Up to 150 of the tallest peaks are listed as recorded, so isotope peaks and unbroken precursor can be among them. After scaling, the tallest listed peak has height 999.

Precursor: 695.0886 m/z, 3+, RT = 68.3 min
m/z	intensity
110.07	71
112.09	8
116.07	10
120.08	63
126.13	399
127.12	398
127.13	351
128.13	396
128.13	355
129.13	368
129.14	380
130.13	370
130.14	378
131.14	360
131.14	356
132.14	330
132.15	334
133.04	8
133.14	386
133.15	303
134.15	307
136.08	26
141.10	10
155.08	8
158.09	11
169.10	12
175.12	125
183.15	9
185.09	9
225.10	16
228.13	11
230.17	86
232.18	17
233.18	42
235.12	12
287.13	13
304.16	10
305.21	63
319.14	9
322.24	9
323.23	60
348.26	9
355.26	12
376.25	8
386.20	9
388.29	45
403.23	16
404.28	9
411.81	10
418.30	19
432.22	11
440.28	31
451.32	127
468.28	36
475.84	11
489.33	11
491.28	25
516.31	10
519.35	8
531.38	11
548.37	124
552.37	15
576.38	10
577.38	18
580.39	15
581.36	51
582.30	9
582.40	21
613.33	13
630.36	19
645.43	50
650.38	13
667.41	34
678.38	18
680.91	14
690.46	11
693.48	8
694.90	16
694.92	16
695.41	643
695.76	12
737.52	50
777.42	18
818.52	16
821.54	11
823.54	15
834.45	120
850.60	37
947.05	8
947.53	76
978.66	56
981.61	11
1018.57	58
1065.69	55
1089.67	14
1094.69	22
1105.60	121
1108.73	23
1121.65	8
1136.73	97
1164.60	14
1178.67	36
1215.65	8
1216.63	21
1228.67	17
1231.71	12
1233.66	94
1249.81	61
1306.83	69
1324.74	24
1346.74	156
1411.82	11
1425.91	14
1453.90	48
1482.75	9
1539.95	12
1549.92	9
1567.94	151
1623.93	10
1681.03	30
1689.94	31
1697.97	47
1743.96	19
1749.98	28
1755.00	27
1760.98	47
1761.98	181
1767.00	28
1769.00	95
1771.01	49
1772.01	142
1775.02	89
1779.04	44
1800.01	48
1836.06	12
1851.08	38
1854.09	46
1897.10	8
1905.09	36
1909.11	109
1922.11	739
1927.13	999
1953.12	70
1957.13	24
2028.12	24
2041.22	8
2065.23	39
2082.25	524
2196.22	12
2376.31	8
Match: [TMTpro]-K[TMTpro]LQSAIGFNIVER
Confidence in the match: 0.99
Calculated mass: 2082.2447 Da
Source protein: Archaemetzincin-2 (Amz2, Q400C7)
Organism: Rattus norvegicus
Observed mass: 2082.244 Da
Annotated peaks: 112.09: R-NH3 immonium | 120.08: F immonium | 126.13: tag reporter | 127.12: tag reporter | 127.13: tag reporter | 128.13: tag reporter | 128.13: tag reporter | 129.13: tag reporter | 129.14: tag reporter | 130.13: tag reporter | 130.14: tag reporter | 131.14: tag reporter | 131.14: tag reporter | 132.14: tag reporter | 132.15: tag reporter | 133.14: tag reporter | 133.15: tag reporter | 134.15: tag reporter | 158.09: y1-NH3+ | 175.12: y1+ | 287.13: y2-NH3+ | 304.16: y2+ | 305.21: cleaved tag | 319.14: int. GFN | 386.20: y3-NH3+ | 403.23: y3+ | 432.22: int. IGFN | 516.31: y4+ | 613.33: y5-NH3+ | 630.36: y5+ | 737.52: b1+ | 777.42: y6+ | 834.45: y7+ | 850.60: b2+ | 947.53: y8+ | 978.66: b3+ | 1018.57: y9+ | 1065.69: b4+ | 1105.60: y10+ | 1108.73: a5+ | 1136.73: b5+ | 1215.65: y11-H2O+ | 1216.63: y11-NH3+ | 1233.66: y11+ | 1249.81: b6+ | 1306.83: b7+ | 1346.74: y12+ | 1425.91: a8+ | 1453.90: b8+ | 1539.95: a9+ | 1567.94: b9+ | 1681.03: b10+

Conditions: Derived from Rattus norvegicus. Sample conditions: material: hippocampus; time: young adult (8 weeks old at start); tmt mix: ethanol gavage and water gavage rats; fraction: 19. The protein sample was treated with trypsin for digestion. Instrument | Q Exactive HF.